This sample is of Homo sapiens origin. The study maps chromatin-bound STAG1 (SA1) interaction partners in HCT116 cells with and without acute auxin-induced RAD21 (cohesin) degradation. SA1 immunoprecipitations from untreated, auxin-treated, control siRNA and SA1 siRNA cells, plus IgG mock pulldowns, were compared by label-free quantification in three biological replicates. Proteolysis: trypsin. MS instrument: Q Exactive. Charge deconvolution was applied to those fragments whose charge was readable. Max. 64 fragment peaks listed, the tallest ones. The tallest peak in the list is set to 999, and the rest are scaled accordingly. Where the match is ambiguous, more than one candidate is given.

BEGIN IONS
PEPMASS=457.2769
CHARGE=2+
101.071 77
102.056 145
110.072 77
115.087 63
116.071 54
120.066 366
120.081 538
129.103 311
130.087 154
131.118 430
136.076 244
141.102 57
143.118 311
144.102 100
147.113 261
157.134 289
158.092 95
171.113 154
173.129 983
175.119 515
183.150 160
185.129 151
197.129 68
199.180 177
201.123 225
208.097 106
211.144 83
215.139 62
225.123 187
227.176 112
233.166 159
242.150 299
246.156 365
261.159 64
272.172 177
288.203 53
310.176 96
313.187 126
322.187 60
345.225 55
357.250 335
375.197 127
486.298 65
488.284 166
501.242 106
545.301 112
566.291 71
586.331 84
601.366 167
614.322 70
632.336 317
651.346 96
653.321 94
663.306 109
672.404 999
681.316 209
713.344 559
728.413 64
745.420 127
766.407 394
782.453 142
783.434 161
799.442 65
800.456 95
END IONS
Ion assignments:
175.12,y1
246.16,y2
375.20,y3
488.28,y4
601.37,y5
672.40,y6
800.46,y7
242.15,b2
313.19,b3
158.09,y1-NH3
782.45,y7-H2O
783.43,y7-NH3
225.12,b2-NH3
101.07,imm(Q)
102.06,imm(E)
Candidate peptides:
  LQALLEAR [99%]
Calculated monoisotopic mass: 912.5393 Da; Matched intensity: 29%; Protein: E3 ubiquitin-protein ligase TRIP12 (TRIP12, Q14669); Protein's organism: Homo sapiens; Residues the ladder does not order: none